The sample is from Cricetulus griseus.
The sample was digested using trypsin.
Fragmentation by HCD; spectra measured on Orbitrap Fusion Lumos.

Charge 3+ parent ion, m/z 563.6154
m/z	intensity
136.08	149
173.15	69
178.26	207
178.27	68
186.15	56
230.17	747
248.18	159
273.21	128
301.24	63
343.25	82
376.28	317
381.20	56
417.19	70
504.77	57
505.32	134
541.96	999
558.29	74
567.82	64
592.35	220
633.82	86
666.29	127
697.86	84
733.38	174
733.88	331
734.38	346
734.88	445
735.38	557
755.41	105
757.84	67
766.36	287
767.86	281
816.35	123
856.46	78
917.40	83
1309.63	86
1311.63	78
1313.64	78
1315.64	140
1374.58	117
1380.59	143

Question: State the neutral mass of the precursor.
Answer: 1687.824 Da, where the mass equals 3 times (m/z − 1.00728).

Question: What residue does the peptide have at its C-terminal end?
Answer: It is lysine (K).

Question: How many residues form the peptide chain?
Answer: Peptide length = 10 residues.

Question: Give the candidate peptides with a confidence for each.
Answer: (+229.16)-GC(+57.02)DRDTYSEK(+229.16) (99%)

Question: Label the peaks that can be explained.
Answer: immonium Y 136.08; tag ion 230.17; y1 376.28; b5++ 417.19; y2 505.32; y3 592.35; y4 755.41; b5-NH3 816.35; y5 856.46; b6-NH3 917.40

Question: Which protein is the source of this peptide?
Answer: Calsyntenin-1 (Clstn1, A0A9J7F8X4), residues 313 to 322; number of other genes with the same peptide: 4.

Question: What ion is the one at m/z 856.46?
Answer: m/z 856.46 is labelled y5, which refers to the last 5 residues (TYSEK), charge 1+.